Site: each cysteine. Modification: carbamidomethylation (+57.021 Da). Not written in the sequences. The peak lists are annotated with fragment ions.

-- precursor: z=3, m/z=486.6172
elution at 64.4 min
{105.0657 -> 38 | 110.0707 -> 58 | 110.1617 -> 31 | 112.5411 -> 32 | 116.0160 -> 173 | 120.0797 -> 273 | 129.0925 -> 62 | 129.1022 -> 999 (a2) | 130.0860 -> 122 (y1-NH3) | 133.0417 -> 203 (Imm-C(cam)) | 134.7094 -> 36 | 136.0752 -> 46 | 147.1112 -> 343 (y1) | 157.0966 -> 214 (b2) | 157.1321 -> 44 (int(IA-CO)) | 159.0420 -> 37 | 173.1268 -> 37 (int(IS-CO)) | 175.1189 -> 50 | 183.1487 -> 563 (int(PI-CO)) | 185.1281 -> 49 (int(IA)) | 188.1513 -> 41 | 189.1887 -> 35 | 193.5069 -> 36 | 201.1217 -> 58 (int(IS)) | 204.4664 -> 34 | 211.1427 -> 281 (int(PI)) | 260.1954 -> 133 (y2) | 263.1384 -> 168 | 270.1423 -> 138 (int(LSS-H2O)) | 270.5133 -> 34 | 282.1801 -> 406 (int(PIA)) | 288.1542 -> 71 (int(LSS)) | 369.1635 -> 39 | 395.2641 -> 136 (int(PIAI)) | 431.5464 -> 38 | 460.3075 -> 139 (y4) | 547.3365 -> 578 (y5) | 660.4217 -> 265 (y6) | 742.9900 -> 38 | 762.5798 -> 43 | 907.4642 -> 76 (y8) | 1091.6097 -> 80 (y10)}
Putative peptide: GVPIAISCLSSLLK [very strong, 99%]
Modified residues: only the fixed ones; Precursor mass error: -1.8 ppm; Share of listed intensity explained: 79%; Cleavages seen: 8 of 13; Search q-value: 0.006

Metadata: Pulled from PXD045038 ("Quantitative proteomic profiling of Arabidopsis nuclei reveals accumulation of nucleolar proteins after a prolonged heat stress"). Origin (species): Arabidopsis thaliana. Recorded for this sample: strain: Col-0; material: seedling nuclei; time: 15-day-old seedlings; medium: MS medium with 1% sucrose; extract: nuclear protein extract. The protein sample was treated with trypsin for digestion. For these measurements the instrument was Q Exactive Plus.